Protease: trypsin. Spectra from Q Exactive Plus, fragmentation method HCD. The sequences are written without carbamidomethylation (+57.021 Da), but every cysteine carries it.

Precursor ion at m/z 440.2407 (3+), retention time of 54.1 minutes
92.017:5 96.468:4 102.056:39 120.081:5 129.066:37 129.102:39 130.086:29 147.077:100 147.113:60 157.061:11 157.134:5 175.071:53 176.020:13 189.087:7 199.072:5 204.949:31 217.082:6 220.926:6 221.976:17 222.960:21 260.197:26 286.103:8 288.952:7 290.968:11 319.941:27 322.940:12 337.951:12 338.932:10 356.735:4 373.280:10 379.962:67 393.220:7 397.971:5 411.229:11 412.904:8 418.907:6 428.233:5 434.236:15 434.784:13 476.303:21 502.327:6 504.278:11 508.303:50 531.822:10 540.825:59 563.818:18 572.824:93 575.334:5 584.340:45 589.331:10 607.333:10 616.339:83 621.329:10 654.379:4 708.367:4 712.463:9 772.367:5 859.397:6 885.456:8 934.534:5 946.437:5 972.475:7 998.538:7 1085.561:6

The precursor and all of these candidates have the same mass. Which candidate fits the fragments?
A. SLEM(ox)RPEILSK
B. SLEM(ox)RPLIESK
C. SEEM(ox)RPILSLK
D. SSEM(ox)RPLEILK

D (SSEM(ox)RPLEILK).

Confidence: 99%
Ion assignments: 147.113 y1, 260.197 y2, 373.280 y3, 502.327 y4, 712.463 y6, 356.735 y6(2+), 434.784 y7(2+), 508.303 y8(2+), 572.824 y9(2+), 616.339 y10(2+), 411.229 y10(3+), 175.071 b2, 946.437 b8, 129.102 y1-H2O, 130.086 y1-NH3, 476.303 y8-CH4SO(2+), 540.825 y9-CH4SO(2+), 563.818 y9-H2O(2+), 584.340 y10-CH4SO(2+), 607.333 y10-H2O(2+), 157.061 b2-H2O, 286.103 b3-H2O, 147.077 a2, 418.907 precursor-CH4SO(3+), 434.236 precursor-H2O(3+), 189.087 internal SE-CO, 199.072 internal SE-H2O, 217.082 internal SE, 102.056 immonium E